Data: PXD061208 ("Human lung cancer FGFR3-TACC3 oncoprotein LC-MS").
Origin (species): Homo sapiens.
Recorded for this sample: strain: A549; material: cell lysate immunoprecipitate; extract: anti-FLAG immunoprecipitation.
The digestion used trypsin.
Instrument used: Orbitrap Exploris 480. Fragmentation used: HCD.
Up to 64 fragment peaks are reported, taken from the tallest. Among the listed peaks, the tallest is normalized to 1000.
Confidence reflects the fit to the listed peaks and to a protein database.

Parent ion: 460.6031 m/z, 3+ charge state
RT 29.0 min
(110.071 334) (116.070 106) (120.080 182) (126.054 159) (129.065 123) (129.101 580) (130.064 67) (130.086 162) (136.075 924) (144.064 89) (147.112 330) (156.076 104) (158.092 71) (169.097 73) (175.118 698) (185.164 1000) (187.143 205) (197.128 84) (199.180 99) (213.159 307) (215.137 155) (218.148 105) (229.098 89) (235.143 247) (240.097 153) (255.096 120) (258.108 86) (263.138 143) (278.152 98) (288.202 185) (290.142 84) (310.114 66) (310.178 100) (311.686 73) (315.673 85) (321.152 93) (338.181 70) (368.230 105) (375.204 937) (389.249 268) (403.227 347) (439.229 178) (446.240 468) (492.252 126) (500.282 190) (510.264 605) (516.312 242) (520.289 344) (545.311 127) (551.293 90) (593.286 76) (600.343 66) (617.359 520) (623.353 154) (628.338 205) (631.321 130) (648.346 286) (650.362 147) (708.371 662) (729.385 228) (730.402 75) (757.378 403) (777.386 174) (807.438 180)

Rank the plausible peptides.
LKHGDVITIIDR, probability 99%

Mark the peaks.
[(175.118, "y1"), (290.142, "y2"), (403.227, "y3"), (516.312, "y4"), (617.359, "y5"), (551.293, "b5"), (650.362, "b6"), (158.092, "y1-NH3"), (110.071, "imm. H")]
Looks chimeric with: TRLEQEIATYR, charge 3, m/z 460.58; its peaks: y2 338.181, y3 439.229, b4 500.282, y4 510.264, y5 623.353, b5 628.338, b6 757.378